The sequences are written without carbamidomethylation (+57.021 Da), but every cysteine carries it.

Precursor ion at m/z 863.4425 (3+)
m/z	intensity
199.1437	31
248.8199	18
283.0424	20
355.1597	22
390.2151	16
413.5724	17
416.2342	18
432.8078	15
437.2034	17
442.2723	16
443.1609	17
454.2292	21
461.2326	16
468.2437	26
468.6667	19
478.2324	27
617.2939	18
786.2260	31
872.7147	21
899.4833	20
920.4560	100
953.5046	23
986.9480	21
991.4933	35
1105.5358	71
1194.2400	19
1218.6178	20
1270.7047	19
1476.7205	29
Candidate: VVDASIMPSIVSGNLNAPTIMMAEK, 0.90
Modified residues: none | Theoretical neutral mass: 2587.3060 Da | Mass error: -0.1 ppm | Share of listed intensity explained: 45% | Source protein: Choline dehydrogenase (CHDH, A0A671YNX8) | Protein positions: 630-654 | Precursor neutral mass: 2587.306 Da | Residues the ladder does not order: D3-V11, S12-N14, P18-M21, M22-K25
Fragment annotation:
| m/z | ion |
|---|---|
| 199.1437 | b2 |
| 454.2292 | b5-H2O |
| 478.2324 | y4 |
| 920.4560 | y8 |
| 991.4933 | y9 |
| 1105.5358 | y10 |
| 1218.6178 | y11 |
| 1476.7205 | y14 |

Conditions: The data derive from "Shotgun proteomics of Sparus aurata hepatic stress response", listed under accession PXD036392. Source organism: Sparus aurata. Sample conditions: material: liver; trial: overcrowding; time: 54 days. Proteins were cut into peptides with trypsin. The instrument was Q Exactive.